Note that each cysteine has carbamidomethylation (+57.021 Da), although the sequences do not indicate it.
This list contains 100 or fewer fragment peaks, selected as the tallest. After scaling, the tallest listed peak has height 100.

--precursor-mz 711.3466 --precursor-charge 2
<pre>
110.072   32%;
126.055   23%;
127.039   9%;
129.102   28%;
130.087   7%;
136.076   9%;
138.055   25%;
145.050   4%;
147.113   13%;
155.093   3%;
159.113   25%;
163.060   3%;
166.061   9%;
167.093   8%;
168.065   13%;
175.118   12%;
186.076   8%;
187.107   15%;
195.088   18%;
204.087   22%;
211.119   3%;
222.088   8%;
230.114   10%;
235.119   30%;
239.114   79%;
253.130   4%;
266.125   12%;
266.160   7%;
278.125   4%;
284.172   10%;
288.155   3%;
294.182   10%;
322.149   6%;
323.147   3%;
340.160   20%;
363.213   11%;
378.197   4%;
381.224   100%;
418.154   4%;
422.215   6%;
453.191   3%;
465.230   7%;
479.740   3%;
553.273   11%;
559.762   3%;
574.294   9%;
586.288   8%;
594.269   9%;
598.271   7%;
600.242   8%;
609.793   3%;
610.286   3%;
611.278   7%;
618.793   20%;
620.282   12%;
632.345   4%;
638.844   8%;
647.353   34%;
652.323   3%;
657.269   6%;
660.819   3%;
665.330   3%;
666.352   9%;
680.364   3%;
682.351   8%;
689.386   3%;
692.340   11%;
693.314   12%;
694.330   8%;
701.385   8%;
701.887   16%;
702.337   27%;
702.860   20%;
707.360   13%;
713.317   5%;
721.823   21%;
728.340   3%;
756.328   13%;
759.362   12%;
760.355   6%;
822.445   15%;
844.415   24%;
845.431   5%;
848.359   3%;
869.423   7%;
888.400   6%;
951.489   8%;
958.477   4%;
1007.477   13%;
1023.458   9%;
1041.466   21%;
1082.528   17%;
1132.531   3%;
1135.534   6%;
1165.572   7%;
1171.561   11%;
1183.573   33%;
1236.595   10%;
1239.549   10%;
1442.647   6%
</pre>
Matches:
* THTMEGVIGDPHK, probability 99%
Formula: C60H96N18O20S | Precursor error: +1.2 ppm | Share of listed intensity explained: 43% | Bond coverage: 11 of 12 | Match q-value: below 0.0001 | Neutral mass: 1420.679 Da
Ions assigned:
147.11,y1+
284.17,y2+
381.22,y3+
553.27,y5+
666.35,y6+
822.45,y8+
951.49,y9+
1082.53,y10+
1183.57,y11+
660.82,y12++
239.11,b2+
340.16,b3+
600.24,b5+
657.27,b6+
756.33,b7+
869.42,b8+
1041.47,b10+
129.10,y1-H2O+
130.09,y1-NH3+
266.16,y2-H2O+
363.21,y3-H2O+
1165.57,y11-H2O+
322.15,b3-H2O+
453.19,b4-H2O+
1023.46,b10-H2O+
211.12,a2+
728.34,a7+
702.34,precursor-H2O++
110.07,H immonium

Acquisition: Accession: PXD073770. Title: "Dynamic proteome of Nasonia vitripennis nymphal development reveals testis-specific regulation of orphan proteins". The sample was prepared from Nasonia vitripennis. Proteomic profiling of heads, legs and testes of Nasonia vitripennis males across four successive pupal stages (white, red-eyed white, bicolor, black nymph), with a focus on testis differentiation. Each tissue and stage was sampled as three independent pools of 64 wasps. The peptides come from proteins digested with trypsin. The instrument used was Q Exactive HF.